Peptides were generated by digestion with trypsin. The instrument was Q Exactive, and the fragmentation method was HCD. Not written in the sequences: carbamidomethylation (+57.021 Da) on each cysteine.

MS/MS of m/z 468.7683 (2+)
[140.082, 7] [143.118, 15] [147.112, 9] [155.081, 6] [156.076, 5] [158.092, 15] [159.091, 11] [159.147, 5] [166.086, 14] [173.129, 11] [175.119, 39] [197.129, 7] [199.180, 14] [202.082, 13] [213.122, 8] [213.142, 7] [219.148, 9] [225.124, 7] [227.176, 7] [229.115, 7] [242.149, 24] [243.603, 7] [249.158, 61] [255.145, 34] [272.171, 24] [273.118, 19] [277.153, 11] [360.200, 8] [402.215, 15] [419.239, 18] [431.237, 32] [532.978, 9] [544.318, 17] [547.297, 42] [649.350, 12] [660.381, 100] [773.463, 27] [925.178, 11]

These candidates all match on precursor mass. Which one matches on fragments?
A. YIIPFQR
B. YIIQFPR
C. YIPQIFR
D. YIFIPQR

The answer is B, YIIQFPR. b and y ions matched in the spectrum: 5 for A, 7 for B, 4 for C and 4 for D.

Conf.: 0.99
Interpreted peaks:
m/z 158.092: y1-NH3
m/z 175.119: y1
m/z 199.180: internal-II-CO
m/z 227.176: internal-II
m/z 242.149: internal-IQ
m/z 249.158: a2
m/z 255.145: y2-NH3
m/z 272.171: y2
m/z 277.153: b2
m/z 402.215: y3-NH3
m/z 419.239: y3
m/z 547.297: y4
m/z 660.381: y5
m/z 773.463: y6